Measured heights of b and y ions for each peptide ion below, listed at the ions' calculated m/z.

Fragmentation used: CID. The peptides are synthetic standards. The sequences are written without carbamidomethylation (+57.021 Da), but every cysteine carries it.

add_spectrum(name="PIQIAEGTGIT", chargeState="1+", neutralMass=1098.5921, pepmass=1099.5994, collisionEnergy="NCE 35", mzs=np.array([339.2027, 452.2867, 523.3239, 577.2828, 648.3199, 652.3665, 709.3879, 761.4039, 810.4356, 867.4570, 889.4625, 980.5411]), intensities=np.array([8, 9, 11, 2, 4, 23, 9, 3, 16, 34, 2, 100]), assignment=["b3", "b4", "b5", "y6", "y7", "b6", "b7", "y8", "b8", "b9", "y9", "b10"])

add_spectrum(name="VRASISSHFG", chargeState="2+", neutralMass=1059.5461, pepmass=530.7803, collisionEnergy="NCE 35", mzs=np.array([223.1077, 256.1768, 360.1666, 414.2459, 419.7301, 447.1987, 481.2462, 493.2643, 614.3621, 701.3940, 734.3468, 805.3839, 838.4530]), intensities=np.array([8, 2, 6, 3, 100, 3, 2, 69, 10, 47, 2, 4, 33]), assignment=["y2", "b2", "y3", "b4", "b8^2", "y4", "y9^2", "b9^2", "b6", "b7", "y7", "y8", "b8"])

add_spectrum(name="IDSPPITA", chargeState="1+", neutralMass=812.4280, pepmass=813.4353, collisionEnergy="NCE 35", mzs=np.array([401.2395, 413.2031, 498.2922, 510.2558, 585.3243, 623.3399, 700.3512, 724.3876]), intensities=np.array([7, 13, 100, 5, 55, 70, 2, 85]), assignment=["y4", "b4", "y5", "b5", "y6", "b6", "y7", "b7"])

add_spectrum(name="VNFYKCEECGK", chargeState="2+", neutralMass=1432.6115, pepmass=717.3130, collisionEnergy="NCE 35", mzs=np.array([204.1343, 214.1186, 311.6287, 361.1870, 364.1649, 455.6915, 493.2075, 524.2504, 535.7342, 537.2231, 610.7574, 615.7495, 622.2501, 652.3453, 667.7788, 782.2808, 812.3760, 910.3757, 941.4186, 1070.4612, 1073.4391, 1220.5074, 1230.4918, 1287.5133, 1334.5504]), intensities=np.array([1, 9, 2, 27, 26, 10, 16, 7, 2, 14, 100, 2, 19, 3, 69, 99, 6, 75, 11, 19, 58, 31, 7, 4, 2]), assignment=["y2", "b2", "y5^2", "b3", "y3", "y7^2", "y4", "b4", "b8^2", "y8^2", "y9^2", "b9^2", "y5", "b5", "y10^2", "y6", "b6", "y7", "b7", "b8", "y8", "y9", "b9", "b10", "y10"])

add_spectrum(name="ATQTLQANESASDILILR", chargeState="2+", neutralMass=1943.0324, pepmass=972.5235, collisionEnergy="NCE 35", mzs=np.array([288.2030, 301.1506, 401.2871, 402.1983, 494.2953, 514.3712, 515.2824, 615.8381, 627.4552, 643.3409, 651.3566, 714.3781, 715.3859, 742.4822, 771.9279, 822.4518, 828.4210, 829.5142, 886.4811, 900.5513, 937.0049, 957.4636, 987.5833, 1044.4956, 1115.5327, 1116.6259, 1202.5648, 1230.6688, 1301.7059, 1317.5917, 1429.7645, 1430.6758, 1542.8486, 1543.7599, 1643.8962, 1656.8439, 1769.9280]), intensities=np.array([15, 2, 40, 9, 6, 43, 26, 4, 19, 11, 4, 25, 9, 42, 9, 8, 23, 70, 15, 42, 19, 38, 81, 32, 11, 42, 15, 100, 96, 8, 96, 51, 8, 38, 11, 30, 17]), assignment=["y2", "b3", "y3", "b4", "y9^2", "y4", "b5", "y11^2", "y5", "b6", "y12^2", "b7", "y13^2", "y6", "y14^2", "y15^2", "b8", "y7", "y16^2", "y8", "y17^2", "b9", "y9", "b10", "b11", "y10", "b12", "y11", "y12", "b13", "y13", "b14", "y14", "b15", "y15", "b16", "b17"])

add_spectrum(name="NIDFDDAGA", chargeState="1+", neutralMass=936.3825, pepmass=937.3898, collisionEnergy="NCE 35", mzs=np.array([343.1612, 448.1674, 490.2296, 595.2358, 605.2566, 710.2628, 720.2835, 791.3206, 823.3469, 848.3421]), intensities=np.array([3, 2, 5, 10, 11, 17, 25, 100, 3, 50]), assignment=["b3", "y5", "b4", "y6", "b5", "y7", "b6", "b7", "y8", "b8"])

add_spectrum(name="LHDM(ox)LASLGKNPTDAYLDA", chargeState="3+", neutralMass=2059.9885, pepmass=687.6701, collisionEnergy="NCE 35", mzs=np.array([205.0819, 318.1660, 392.6866, 449.2286, 477.7393, 481.2293, 541.7868, 552.2664, 598.8082, 626.2966, 639.3223, 647.3347, 667.2933, 697.3338, 755.3719, 784.3658, 790.8905, 865.3938, 872.4222, 897.4499, 928.9642, 954.4713, 979.4367, 986.4777, 1164.5531]), intensities=np.array([2, 5, 1, 3, 2, 5, 7, 2, 10, 1, 2, 1, 3, 6, 16, 2, 60, 4, 100, 3, 96, 1, 3, 12, 1]), assignment=["y2", "y3", "b7^2", "b8^2", "b9^2", "y4", "b10^2", "y5", "b11^2", "b5", "y12^2", "b12^2", "y6", "b6", "b14^2", "b7", "b15^2", "y8", "b16^2", "b8", "b17^2", "b9", "y9", "b18^2", "y11"])